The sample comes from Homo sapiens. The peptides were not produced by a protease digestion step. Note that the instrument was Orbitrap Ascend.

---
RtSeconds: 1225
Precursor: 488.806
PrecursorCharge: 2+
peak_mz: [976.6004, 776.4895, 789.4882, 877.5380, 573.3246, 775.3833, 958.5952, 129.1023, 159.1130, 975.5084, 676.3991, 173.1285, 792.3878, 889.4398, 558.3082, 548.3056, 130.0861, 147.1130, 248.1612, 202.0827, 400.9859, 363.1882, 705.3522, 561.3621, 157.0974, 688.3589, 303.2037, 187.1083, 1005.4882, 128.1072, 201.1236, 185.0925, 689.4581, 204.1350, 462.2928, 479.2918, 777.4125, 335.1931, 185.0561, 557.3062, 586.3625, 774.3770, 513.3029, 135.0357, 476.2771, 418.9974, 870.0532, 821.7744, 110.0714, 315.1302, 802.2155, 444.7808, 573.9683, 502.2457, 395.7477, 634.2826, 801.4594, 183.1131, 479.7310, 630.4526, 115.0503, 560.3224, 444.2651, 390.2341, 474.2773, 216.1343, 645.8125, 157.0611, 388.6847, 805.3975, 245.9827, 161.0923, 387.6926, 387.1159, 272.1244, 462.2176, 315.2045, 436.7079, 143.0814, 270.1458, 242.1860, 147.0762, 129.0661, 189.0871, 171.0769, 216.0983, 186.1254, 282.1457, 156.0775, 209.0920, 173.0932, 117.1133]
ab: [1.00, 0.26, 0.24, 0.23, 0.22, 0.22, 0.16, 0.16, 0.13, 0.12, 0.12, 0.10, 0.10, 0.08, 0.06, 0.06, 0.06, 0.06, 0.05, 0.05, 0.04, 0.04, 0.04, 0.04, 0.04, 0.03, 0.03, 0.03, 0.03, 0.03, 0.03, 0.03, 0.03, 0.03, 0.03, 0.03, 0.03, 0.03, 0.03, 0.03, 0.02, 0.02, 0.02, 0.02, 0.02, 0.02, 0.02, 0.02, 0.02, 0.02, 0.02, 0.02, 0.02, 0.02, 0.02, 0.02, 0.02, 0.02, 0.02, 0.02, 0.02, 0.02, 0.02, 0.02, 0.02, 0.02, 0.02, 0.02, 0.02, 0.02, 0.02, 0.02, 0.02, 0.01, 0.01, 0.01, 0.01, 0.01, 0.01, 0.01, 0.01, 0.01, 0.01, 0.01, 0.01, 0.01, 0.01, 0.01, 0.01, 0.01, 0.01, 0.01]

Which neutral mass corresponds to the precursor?
(m/z − 1.00728) × 2 = 975.597 Da.

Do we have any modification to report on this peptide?
None.

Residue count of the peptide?
Residue count: 9.

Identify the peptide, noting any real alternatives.
VTSKVLTTK, 99%

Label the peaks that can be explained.
976.6004 p
776.4895 y7
877.5380 y8
129.1023 y1-H2O
173.1285 a2
130.0861 y1-NH3
147.1130 y1
248.1612 y2
561.3621 y5
201.1236 b2
689.4581 y6
462.2928 y4
183.1131 b2-H2O
270.1458 b3-H2O
Likely co-fragmented peptide: SVIKNVSTK (2+, m/z 488.30): b2 187.1083, y3 335.1931, y5 548.3056, y6 676.3991, y7 789.4882